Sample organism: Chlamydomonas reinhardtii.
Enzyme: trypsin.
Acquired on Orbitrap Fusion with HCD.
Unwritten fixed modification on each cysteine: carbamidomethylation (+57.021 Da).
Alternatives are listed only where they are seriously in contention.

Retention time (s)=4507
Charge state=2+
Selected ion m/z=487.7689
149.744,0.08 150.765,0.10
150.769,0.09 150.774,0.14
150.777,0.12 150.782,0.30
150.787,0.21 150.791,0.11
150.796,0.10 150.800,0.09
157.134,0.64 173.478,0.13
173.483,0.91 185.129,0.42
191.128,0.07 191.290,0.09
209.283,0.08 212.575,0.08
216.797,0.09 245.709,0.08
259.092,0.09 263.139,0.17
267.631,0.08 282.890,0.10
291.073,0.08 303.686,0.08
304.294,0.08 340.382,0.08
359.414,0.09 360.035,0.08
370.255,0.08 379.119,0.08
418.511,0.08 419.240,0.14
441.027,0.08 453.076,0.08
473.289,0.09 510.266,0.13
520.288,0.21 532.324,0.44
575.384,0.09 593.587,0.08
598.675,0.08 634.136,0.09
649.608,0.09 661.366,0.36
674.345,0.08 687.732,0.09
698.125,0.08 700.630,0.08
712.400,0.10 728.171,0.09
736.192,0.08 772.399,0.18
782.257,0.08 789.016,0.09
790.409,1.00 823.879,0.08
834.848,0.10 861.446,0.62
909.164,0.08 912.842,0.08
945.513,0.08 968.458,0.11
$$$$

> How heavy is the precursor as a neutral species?
973.523 Da, found by subtracting 1.00728 from the m/z and multiplying the difference by 2.

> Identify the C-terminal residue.
Phenylalanine (F).

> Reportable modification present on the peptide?
Nope.

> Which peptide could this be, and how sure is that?
LAEEIRPF [0.99]

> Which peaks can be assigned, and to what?
263.139  y2
419.240  y3
532.324  y4
661.366  y5
790.409  y6
861.446  y7
185.129  b2
712.400  b6
772.399  y6-H2O
157.134  a2
259.092  internal EE